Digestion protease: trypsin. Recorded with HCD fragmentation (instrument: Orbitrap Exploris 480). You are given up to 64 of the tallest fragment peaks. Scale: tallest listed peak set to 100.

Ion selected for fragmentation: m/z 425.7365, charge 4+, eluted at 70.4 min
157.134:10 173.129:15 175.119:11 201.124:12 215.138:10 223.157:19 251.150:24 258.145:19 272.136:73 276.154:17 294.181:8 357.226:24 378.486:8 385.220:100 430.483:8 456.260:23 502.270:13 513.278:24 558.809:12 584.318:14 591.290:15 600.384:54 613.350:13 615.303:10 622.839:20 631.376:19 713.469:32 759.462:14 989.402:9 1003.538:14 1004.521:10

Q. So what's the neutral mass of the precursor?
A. Computed: 1698.917 Da. Method: (m/z − 1.00728) × 4.

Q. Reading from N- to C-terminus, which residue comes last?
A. Lysine, i.e. K.

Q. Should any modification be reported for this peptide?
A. None to report.

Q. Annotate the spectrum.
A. 276.15 y2, 631.38 y5, 759.46 y6, 1003.54 y8, 502.27 y8(2+), 558.81 y9(2+), 622.84 y11(2+), 272.14 b2, 385.22 b3, 456.26 b4, 513.28 b5, 584.32 b6, 258.15 y2-H2O, 613.35 y5-H2O, 591.29 b11-NH3(2+), 357.23 a3

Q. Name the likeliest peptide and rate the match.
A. RDLAGALDEKELIEK
Est. probability: 99%

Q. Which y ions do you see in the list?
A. y2, y5, y6, y8, y9 and y11.

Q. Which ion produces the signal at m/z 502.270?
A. Assignment for m/z 502.270: y8(2+), i.e. the last 8 residues (DEKELIEK), charge 2+.